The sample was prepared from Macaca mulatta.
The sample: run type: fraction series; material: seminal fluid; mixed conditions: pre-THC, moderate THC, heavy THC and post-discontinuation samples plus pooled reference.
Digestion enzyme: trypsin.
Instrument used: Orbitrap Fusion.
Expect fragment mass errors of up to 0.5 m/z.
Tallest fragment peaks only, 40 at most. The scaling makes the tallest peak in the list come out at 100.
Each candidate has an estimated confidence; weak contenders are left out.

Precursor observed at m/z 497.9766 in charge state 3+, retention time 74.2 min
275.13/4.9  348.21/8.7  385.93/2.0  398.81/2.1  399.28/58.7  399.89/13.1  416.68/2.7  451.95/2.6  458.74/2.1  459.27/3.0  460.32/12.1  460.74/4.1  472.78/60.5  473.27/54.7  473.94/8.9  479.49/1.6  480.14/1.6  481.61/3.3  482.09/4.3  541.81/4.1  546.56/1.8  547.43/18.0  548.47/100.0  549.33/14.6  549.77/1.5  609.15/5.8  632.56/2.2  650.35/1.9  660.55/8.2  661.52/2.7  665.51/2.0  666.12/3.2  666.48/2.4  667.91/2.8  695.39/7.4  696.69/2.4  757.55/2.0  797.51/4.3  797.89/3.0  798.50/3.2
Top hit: [TMTpro]-LELHFPK[TMTpro], probability 0.75; [TMTpro]-EILHFPK[TMTpro], probability 0.15
Different peptides fit this precursor.
Measured neutral mass: 1490.908 Da
Marked peaks (top candidate): 348.21 -> y3²⁺, 399.28 -> b4²⁺, 472.78 -> b5²⁺, 547.43 -> b2, 548.47 -> y2, 549.33 -> y2+i, 632.56 -> a3, 660.55 -> b3, 661.52 -> b3+i, 797.51 -> b4